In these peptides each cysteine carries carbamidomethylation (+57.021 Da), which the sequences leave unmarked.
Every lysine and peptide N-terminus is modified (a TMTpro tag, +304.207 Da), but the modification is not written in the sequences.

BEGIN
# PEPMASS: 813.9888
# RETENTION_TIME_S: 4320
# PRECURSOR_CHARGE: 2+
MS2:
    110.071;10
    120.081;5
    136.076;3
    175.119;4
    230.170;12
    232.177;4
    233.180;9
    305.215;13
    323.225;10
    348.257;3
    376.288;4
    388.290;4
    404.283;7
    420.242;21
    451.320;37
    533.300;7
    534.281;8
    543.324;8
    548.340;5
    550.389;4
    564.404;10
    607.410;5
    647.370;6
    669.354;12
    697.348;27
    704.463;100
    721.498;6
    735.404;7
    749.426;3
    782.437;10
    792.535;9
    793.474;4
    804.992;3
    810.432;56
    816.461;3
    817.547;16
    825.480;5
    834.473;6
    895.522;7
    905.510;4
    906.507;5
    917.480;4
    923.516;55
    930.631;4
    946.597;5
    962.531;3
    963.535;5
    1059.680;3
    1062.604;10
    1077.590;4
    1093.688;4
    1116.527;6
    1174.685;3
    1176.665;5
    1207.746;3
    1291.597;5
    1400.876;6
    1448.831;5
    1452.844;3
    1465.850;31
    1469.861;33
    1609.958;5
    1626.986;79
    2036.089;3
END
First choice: DNYLLPGVK (0.99)
Modified residues: only the fixed ones | Elemental formula: C63[13C]14H125N13[15N]4O20 | Theoretical neutral mass: 1625.9638 Da | Error: -0.5 ppm | Protein's organism: Rattus norvegicus | Observed mass: 1625.963 Da
Annotation:
- 704.463: y4
- 810.432: b4
- 923.516: b5
- 451.320: y1
- 697.348: b3
- 420.242: b1
- 817.547: y5
- 305.215: intact tag
- 669.354: a3
- 782.437: a4
- 534.281: b2
- 895.522: a5
- 607.410: y3
- 1176.665: b8
- 930.631: y6
- 1093.688: y7
- 550.389: y2
- 1077.590: b7
- 905.510: b5-H2O
- 1207.746: y8
- 136.076: imm(Y)

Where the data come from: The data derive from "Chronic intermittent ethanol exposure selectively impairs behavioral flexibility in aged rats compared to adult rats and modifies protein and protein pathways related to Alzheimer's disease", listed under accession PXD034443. Species sampled: Rattus norvegicus. The sample: material: hippocampus; time: aged (70 weeks old at start); tmt mix: ethanol gavage and water gavage rats; fraction: 9. Protein cleavage by trypsin. Acquisition was done on Q Exactive HF.